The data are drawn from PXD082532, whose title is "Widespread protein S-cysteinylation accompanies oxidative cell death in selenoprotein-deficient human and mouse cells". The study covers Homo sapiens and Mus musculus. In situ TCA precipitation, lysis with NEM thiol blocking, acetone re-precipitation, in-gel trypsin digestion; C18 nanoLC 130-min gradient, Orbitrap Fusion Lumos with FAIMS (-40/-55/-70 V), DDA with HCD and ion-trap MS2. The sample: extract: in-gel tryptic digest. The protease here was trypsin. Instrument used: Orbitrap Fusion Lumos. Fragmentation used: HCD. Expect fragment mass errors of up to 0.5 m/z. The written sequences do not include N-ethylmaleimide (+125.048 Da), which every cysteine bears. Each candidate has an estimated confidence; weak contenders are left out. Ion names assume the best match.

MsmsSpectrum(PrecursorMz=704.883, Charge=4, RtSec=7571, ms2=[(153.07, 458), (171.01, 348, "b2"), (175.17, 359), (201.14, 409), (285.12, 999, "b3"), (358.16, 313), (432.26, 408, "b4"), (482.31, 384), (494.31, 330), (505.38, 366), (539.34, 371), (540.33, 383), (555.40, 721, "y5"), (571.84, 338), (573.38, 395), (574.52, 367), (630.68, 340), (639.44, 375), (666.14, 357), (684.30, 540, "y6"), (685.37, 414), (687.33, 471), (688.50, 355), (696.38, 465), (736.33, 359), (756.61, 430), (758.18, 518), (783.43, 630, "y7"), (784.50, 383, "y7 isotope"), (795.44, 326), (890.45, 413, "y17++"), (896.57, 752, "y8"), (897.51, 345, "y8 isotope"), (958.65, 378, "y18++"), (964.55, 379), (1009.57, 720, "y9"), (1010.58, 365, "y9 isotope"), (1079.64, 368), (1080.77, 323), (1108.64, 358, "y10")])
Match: (+42.01)-AGNFIGWLHIDGANLSVLLVEHALSK, very weak
Measured neutral mass: 2815.503 Da